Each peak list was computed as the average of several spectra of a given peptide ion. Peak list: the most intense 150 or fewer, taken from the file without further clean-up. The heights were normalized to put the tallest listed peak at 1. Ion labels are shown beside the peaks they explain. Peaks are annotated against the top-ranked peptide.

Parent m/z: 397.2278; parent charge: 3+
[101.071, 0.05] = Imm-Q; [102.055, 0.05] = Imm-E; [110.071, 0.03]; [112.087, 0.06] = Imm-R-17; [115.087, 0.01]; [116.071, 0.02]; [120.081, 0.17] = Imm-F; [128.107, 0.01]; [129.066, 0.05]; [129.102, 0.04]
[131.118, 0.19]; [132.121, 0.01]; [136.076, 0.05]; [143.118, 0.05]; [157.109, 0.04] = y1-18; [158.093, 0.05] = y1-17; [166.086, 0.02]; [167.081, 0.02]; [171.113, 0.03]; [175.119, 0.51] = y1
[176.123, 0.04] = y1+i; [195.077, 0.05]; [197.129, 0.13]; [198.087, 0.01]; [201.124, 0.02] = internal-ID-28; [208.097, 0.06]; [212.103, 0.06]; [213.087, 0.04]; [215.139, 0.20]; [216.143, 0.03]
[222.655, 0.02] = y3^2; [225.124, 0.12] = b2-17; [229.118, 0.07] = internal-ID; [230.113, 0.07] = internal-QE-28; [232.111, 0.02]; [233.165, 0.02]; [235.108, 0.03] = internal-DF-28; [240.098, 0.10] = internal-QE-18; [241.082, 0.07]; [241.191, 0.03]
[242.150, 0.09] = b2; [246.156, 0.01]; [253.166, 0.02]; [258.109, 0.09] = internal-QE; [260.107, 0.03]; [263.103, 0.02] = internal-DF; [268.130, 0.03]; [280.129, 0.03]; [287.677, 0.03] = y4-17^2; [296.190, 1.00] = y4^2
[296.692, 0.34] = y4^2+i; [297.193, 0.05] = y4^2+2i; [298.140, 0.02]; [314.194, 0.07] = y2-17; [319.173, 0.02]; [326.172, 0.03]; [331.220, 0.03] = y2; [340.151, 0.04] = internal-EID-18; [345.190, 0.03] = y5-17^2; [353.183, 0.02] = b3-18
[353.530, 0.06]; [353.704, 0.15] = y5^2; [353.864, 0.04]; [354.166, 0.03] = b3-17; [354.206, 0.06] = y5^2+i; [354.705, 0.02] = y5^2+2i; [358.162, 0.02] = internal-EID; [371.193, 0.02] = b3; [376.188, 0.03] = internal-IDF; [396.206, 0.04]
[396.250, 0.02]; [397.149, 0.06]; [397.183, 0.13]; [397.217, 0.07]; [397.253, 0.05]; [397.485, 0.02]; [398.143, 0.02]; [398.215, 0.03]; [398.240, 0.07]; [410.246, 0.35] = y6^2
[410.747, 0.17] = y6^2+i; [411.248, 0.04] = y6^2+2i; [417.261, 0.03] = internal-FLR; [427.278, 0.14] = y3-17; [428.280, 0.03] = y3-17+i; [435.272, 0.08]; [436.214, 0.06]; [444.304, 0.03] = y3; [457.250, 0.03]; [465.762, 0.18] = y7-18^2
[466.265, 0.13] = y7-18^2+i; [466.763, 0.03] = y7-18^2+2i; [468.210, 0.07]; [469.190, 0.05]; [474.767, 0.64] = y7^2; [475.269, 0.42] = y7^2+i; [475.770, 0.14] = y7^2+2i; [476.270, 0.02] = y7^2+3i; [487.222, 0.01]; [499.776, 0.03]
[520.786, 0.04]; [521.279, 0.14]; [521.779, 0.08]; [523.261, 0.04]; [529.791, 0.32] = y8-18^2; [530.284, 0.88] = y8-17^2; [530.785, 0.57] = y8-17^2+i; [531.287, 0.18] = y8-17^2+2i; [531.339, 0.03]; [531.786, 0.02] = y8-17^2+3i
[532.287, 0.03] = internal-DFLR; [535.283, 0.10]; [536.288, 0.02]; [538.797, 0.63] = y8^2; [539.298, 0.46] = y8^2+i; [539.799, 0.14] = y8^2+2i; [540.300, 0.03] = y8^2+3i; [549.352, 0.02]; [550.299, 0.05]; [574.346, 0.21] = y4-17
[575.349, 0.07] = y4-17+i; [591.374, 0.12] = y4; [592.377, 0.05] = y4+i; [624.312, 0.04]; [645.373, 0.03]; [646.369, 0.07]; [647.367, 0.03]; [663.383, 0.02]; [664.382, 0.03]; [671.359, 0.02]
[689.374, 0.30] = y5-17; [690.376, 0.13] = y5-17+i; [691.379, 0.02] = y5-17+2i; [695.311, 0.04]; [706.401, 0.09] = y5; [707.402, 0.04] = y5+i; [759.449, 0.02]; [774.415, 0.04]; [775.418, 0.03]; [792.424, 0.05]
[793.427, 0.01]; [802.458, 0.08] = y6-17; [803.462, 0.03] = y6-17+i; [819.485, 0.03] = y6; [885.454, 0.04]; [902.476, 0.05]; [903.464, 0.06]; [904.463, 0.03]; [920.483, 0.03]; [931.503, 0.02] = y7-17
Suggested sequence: IQEIDFLRR [firm]
Matched intensity: 74% | Bond coverage: 8 of 8

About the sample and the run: Taxon: Homo sapiens. The spectra were recorded with HCD fragmentation.